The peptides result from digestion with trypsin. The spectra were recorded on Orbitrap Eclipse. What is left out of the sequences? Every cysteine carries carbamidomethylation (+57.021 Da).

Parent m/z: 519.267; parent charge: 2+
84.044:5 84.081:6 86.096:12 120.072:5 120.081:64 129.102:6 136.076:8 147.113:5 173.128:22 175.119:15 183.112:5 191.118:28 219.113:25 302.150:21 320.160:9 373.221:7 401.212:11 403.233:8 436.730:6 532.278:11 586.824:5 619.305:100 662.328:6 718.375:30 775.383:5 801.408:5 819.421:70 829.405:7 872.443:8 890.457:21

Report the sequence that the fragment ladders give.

The precursor at m/z 519.267 with charge 2+ has a neutral mass of 1036.519 Da.

y-ion ladder, read starting at the C-terminus, from H2O plus a proton (19.018):
y1 175.119: +156.101 = R
y3 403.233: +228.114 = a gap that could be D + L/I, or E + V
y4 532.278: +129.045 = E
y5 619.305: +87.027 = S
y6 718.375: +99.070 = V
y7 819.421: +101.046 = T
y8 890.457: +71.036 = A
From: last y ion; to: whole peptide (MH+); difference: 147.07 = F

b ladder (N-terminus first), start = proton (1.007):
b2 219.113: +218.106 = a gap that could be A + F
b3 320.160: +101.047 = T

So far the sequence reads FATVSE{228.114}R, with masses in place of the unread parts.

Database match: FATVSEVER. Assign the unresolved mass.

The gap of 228.114 is VE, calculated 228.111.
The peptide's calculated mass is 1036.519 Da.

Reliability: almost certain, 99%
Identified fragments: {"y1": 175.119, "y3": 403.233, "y4": 532.278, "y5": 619.305, "y6": 718.375, "y7": 819.421, "y8": 890.457, "b2": 219.113, "b3": 320.160, "y7-H2O": 801.408, "y8-H2O": 872.443, "y8-H2O++": 436.730, "b3-H2O": 302.150, "a2": 191.118, "immonium E-H2O": 84.044, "immonium F": 120.081}